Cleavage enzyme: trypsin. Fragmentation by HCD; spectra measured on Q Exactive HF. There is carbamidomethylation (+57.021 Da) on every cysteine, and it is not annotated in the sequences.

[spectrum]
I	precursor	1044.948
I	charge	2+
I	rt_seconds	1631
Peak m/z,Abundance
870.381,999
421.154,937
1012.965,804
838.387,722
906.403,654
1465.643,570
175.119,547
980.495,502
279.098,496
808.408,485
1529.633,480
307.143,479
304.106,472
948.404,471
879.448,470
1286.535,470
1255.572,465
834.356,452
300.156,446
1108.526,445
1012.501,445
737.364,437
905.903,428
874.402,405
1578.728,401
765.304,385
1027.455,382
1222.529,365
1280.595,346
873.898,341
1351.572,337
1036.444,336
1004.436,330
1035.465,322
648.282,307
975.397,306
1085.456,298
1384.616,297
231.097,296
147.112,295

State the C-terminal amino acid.
Arginine, R.

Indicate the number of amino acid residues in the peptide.
It contains 16 residues.

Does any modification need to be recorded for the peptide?
Yes. Modification(s): oxidation on M14.

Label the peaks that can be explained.
y1: 175.119
b2: 279.098
y4: 648.282
y11++: 765.304
y5: 834.356
y13-CH4SO++: 838.387
y13++: 870.381
y14-CH4SO++: 873.898
y14-CH4SO++ isotope: 874.402
y14++: 905.903
y14++ isotope: 906.403
y6: 948.404
b9: 1004.436
p-NH3++: 1036.444
y7: 1085.456
y9: 1286.535
y11: 1529.633

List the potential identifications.
YDAPINENSHNWYM(+15.99)YR
Conf.: 99%
Not ruled out: none

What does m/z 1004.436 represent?
m/z 1004.436: b9, the first 9 residues (YDAPINENS), charge 1+.

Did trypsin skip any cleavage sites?
Missed sites: 0.

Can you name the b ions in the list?
b2 and b9.

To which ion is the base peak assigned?
The peak at m/z 870.381 comes from y13++, that is, the last 13 residues (PINENSHNWYMYR), charge 2+.